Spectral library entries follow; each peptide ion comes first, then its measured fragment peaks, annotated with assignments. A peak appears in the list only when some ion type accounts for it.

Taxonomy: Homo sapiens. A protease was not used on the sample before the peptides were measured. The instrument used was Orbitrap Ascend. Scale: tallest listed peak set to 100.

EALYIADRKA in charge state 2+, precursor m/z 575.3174
136.0758 = 47 = imm Y
173.0924 = 16 = a2
201.0870 = 20 = b2
249.1601 = 12 = LY-CO internal
277.1559 = 6 = LY internal
296.1618 = 7 = b3-H2O
314.1714 = 17 = b3
374.2518 = 9 = y3
418.7355 = 13 = y7²⁺
459.2256 = 8 = b4-H2O
471.2670 = 9 = y4-H2O
477.2359 = 6 = b4
489.2771 = 9 = y4
510.7984 = 3 = y9²⁺
560.3154 = 63 = y5
673.3994 = 71 = y6
836.4635 = 79 = y7
949.5457 = 58 = y8
1149.6293 = 100 = parent
Estimated confidence: almost certain

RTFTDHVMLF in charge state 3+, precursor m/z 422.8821
110.0714 = 8 = imm H
120.0809 = 48 = imm F
166.0865 = 16 = y1
279.1710 = 1 = y2
370.6793 = 1 = b6-H2O²⁺
420.2121 = 1 = b7-H2O²⁺
621.3000 = 28 = b5
740.3499 = 2 = b6-H2O
758.3585 = 100 = b6
829.4339 = 7 = a7
857.4314 = 45 = b7
988.4662 = 10 = b8
Estimated confidence: almost certain